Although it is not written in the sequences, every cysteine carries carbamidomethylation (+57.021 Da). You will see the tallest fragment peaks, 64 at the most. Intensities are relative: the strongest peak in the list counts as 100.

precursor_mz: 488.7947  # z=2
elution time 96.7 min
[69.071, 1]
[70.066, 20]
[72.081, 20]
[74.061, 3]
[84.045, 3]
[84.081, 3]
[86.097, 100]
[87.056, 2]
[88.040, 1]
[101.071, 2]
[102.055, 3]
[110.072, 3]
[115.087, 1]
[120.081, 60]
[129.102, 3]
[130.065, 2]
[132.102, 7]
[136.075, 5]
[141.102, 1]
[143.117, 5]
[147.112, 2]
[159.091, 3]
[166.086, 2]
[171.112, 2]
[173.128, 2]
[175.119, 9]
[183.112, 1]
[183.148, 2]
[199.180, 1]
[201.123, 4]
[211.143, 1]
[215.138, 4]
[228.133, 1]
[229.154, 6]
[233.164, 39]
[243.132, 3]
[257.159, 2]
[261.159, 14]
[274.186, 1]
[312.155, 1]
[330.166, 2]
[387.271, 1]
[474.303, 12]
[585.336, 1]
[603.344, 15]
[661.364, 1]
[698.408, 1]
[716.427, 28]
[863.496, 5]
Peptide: LFLESLVR (confidence 0.99)
Chemical formula: C46H77N11O12
Error: -0.5 ppm
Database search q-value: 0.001
Protein's organism: Danio rerio
Order not fixed by the main ion series: none
Marked peaks: 72.081 [immonium V] | 84.045 [immonium E-H2O] | 86.097 [immonium L/I] | 102.055 [immonium E] | 120.081 [immonium F] | 173.128 [internal SL-CO] | 175.119 [y1] | 183.112 [internal SL-H2O] | 201.123 [internal SL] | 215.138 [internal LE-CO] | 233.164 [a2] | 243.132 [internal LE] | 257.159 [y2-NH3] | 261.159 [b2] | 274.186 [y2] | 312.155 [internal LES-H2O] | 330.166 [internal LES] | 387.271 [y3] | 474.303 [y4] | 585.336 [y5-H2O] | 603.344 [y5] | 716.427 [y6] | 863.496 [y7]

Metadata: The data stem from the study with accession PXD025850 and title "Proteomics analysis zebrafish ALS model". The sample under study is from Danio rerio. Experimental condition: material: whole larvae; time: 6 days post fertilization. Digestion of the proteins employed trypsin. Spectra were acquired on Q Exactive.